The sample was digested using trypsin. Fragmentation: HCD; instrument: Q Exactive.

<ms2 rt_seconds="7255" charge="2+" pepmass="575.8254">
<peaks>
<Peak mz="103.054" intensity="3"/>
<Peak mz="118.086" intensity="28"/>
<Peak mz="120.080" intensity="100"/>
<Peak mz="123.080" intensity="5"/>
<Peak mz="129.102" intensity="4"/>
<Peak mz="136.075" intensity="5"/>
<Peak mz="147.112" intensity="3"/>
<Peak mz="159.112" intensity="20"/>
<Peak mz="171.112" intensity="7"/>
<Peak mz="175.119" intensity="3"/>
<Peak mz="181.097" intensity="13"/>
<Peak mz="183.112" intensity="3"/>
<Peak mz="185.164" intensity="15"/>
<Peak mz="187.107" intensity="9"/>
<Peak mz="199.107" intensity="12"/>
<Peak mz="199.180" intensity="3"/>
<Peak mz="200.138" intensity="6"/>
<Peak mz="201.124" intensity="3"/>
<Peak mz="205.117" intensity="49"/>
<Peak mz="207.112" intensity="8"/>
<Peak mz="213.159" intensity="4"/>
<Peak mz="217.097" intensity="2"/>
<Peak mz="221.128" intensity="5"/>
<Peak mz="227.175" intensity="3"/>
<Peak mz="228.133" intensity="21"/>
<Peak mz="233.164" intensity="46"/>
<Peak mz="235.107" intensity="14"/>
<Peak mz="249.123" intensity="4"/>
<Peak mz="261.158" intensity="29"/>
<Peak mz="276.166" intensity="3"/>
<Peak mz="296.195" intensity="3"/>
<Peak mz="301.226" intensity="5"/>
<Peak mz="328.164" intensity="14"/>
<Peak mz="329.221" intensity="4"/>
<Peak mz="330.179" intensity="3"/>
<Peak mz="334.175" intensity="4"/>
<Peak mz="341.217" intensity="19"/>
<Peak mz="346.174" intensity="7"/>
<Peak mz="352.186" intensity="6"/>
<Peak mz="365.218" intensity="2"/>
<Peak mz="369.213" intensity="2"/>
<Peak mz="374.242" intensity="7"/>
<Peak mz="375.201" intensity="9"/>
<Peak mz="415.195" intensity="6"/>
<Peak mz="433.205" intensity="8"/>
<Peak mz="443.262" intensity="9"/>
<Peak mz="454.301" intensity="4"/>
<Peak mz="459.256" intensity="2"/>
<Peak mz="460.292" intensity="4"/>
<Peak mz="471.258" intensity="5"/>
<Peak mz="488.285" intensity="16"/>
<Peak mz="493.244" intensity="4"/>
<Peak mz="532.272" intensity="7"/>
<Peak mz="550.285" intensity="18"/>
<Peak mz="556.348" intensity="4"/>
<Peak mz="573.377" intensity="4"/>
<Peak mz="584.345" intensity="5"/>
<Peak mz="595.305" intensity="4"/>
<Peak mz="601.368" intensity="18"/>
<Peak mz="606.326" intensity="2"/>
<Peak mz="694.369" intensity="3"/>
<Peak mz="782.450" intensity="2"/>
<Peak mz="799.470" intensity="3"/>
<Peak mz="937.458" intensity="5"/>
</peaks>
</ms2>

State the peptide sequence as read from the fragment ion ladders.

For the precursor at m/z 575.8254 in charge state 2+, the neutral mass is 1149.636 Da.

y-ion series, C-terminus onward, starting at 19.018 (water plus a proton):
y1 118.086: +99.068 = V
y2 205.117: +87.031 = S
y3 352.186: +147.069 = F
y5 550.285: +198.099 = a gap that could be P + T
MH+ minus the last y ion: 600.36 = a gap (residues unknown)

b-ion ladder, read starting at the N-terminus, from a single proton (1.007):
b2 261.158: +260.151 = a gap that could be F + L/I
b3 374.242: +113.084 = L/I
b4 488.285: +114.043 = N
b5 601.368: +113.083 = L/I
b7 799.470: +198.102 = a gap that could be P + T
The whole peptide (MH+ - H2O) lies 333.16 above the last b ion, matching a gap that could be F + W

Reading, N- to C-terminus: <260.151>LNL<198.102>FSV (unresolved stretches are given as masses). Mass does not tell L from I, so L stands for either.

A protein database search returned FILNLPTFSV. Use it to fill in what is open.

Gap 260.151 -> FI (260.152)
Gap 198.102 -> PT (198.100)
The whole peptide comes to 1149.643 Da, against 1149.636 measured.

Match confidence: 0.99
Ions assigned: y1 118.086 | imm F 120.080 | internal PT-CO 171.112 | internal PT-H2O 181.097 | y2-H2O 187.107 | internal PT 199.107 | internal IL-CO 199.180 | internal LN-CO 200.138 | y2 205.117 | internal FS-CO 207.112 | internal FS-H2O 217.097 | internal TF-CO 221.128 | internal IL 227.175 | internal LN 228.133 | a2 233.164 | internal FS 235.107 | internal TF 249.123 | b2 261.158 | internal PTF-H2O 328.164 | y3-H2O 334.175 | internal ILN 341.217 | internal PTF 346.174 | y3 352.186 | b3 374.242 | internal PTFS 433.205 | internal ILNL 454.301 | internal LPTF 459.256 | a4 460.292 | b4-NH3 471.258 | b4 488.285 | y5-H2O 532.272 | y5 550.285 | a5 573.377 | b5-NH3 584.345 | b5 601.368 | b7 799.470